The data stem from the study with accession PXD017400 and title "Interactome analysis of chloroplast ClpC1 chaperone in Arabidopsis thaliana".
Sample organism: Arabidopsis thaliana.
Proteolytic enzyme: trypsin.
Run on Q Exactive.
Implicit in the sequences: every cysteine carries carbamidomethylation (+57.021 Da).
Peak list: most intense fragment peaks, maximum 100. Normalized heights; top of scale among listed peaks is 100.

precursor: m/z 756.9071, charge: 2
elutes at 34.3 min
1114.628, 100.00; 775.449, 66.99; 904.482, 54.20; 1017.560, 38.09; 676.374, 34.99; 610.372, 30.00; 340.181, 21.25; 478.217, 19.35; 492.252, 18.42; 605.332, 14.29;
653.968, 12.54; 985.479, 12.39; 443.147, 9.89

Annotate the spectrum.
y4 (492.25), y5 (605.33), y6 (676.37), y7 (775.45), y8 (904.48), y9 (1017.56), y10 (1114.63), b5-H2O (478.22), PLE internal (340.18)

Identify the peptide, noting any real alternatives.
1. [Gln->pyro-Glu]-QSLSPLEVALYGPR | 99%

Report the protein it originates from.
Tocopherol cyclase, chloroplastic (VTE1, Q94FY7), residues 121 to 134 (shared; other genes: 1).

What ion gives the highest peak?
m/z 1114.628 represents y10, namely the last 10 residues (PLEVALYGPR), charge 1+.